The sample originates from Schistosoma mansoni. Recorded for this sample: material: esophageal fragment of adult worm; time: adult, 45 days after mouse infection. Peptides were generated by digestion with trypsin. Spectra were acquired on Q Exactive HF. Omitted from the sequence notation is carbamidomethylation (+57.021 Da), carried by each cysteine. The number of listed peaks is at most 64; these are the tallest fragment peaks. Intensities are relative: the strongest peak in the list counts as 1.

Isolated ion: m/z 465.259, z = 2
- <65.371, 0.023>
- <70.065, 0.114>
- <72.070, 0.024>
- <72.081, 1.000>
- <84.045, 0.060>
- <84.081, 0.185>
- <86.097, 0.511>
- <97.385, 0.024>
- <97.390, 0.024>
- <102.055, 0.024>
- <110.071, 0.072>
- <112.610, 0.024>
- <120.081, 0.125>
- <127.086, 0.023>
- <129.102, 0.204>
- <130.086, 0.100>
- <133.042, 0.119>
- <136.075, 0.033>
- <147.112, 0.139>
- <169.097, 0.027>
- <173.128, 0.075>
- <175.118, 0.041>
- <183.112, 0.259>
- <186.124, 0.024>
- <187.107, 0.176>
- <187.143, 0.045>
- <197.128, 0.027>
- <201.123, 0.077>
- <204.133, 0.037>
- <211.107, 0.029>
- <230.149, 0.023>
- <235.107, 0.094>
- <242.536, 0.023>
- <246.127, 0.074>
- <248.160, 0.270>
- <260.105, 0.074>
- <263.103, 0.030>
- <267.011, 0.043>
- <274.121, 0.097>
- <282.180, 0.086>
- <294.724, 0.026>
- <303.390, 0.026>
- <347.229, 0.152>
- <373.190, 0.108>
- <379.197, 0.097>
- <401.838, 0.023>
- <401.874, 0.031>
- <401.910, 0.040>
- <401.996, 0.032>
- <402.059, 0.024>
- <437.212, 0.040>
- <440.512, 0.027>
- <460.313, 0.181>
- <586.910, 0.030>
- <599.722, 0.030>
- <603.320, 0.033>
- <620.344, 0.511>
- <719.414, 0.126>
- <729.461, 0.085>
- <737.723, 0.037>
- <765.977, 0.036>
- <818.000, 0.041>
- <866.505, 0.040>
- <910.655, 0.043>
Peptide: [Gln->pyro-Glu]-QVVCLVTK (very strong)
Mods: cyclisation to pyroglutamate on the N-terminus
Elemental formula: C41H72N10O12S
Bonds covered: 6 of 7
From protein: glycogenin glucosyltransferase (A0A3Q0KC44)
Location: 33-40
Protein's organism: Schistosoma mansoni
Observed mass: 928.503 Da
Stretches of unproven order: Q1-V2
Labelled peaks: 72.081 -> V immonium, 620.344 -> y5, 86.097 -> L/I immonium, 248.160 -> y2, 183.112 -> a2, 129.102 -> y1-18, 84.081 -> K-17 immonium, 460.313 -> y4, 347.229 -> y3, 147.112 -> y1, 719.414 -> y6, 133.042 -> C(cam) immonium, 373.190 -> int(VCL), 130.086 -> y1-17, 274.121 -> int(CL), 282.180 -> a3, 201.123 -> int(VT), 173.128 -> int(VT-28), 260.105 -> int(VC), 246.127 -> int(CL-28), 84.045 -> a1, 603.320 -> y5-17, 211.107 -> b2, 230.149 -> y2-18